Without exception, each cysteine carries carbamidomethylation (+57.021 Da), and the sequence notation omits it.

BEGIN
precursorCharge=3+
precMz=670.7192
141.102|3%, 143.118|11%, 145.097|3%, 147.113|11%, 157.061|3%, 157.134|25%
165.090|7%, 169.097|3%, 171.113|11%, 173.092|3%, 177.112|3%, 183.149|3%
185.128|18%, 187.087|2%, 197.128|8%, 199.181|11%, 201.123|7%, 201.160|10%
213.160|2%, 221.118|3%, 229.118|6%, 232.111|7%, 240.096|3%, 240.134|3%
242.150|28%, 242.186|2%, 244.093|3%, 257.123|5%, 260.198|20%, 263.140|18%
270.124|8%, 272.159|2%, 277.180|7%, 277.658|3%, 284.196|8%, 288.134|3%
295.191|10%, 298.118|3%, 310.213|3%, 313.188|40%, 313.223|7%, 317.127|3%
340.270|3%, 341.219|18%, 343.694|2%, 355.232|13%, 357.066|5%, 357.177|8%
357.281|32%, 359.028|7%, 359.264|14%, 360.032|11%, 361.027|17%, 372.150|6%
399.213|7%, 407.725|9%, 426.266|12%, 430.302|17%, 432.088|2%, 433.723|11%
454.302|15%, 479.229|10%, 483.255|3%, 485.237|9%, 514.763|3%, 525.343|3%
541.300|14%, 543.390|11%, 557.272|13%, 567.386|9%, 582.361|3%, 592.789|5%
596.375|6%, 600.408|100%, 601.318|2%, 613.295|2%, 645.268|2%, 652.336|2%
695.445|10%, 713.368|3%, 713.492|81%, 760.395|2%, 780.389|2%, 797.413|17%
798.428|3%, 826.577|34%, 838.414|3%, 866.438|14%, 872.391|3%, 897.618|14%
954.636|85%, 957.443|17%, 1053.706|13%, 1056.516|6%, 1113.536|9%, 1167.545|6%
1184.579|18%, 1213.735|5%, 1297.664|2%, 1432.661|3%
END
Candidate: ALQLDQQCVGALIGLAVLK (prob. 99%)
Chemical formula: C89H156N24O26S | Calculated monoisotopic mass: 2009.1343 Da | Error: +0.7 ppm | Share of listed intensity explained: 66% | Bond coverage: 15 of 18 | Source protein: Ctr9, isoform A (Ctr9, Q7K0X3) | Residues: 224-242 | Species: Drosophila melanogaster | Observed mass: 2009.136 Da | Residues whose order the peaks leave open: A1-L2, L4-D5
Annotation: y(6) at 600.41, y(10) at 954.64, y(7) at 713.49, b(3) at 313.19, y(8) at 826.58, internal LQ at 242.15, a(2) at 157.13, y(2) at 260.20, b(11) at 1184.58, internal VGAL at 341.22, b(2) at 185.13, y(4) at 430.30, b(8) at 957.44, b(7) at 797.41, y(9) at 897.62, y(3) at 359.26, b(5) at 541.30, internal LQL at 355.23, y(11) at 1053.71, internal IG-CO at 143.12, internal IG at 171.11, y(5) at 543.39, y(1) at 147.11, internal QLDQ at 485.24, b(10) at 1113.54, internal QLD at 357.18, internal LIG at 284.20, internal LD-CO at 201.12, b(11)-NH3 at 1167.55, internal DQQ at 372.15, b(9) at 1056.52, internal LD at 229.12, y(12) at 1213.74, internal QQ at 257.12, internal DQ at 244.09, internal CVG at 317.13, b(7)-NH3 at 780.39, y(2)-H2O at 242.19, internal VL at 213.16, b(6)-NH3 at 652.34, b(12) at 1297.66

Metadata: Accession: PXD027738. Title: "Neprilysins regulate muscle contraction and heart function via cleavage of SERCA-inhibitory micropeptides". The sample was prepared from Drosophila melanogaster. The study asks how the Drosophila endopeptidase Neprilysin 4 (Nep4) regulates SERCA-inhibitory Sarcolamban micropeptides, and through them muscle contraction and heart function. In this dataset, anti-GFP pull-downs from third instar larvae expressing GFP-tagged Nep4 in muscle were run to find interaction partners. Label-free quantification was planned against GFP-only control genotypes. Enzyme: trypsin. The mass spectrometer used for acquisition was Q Exactive.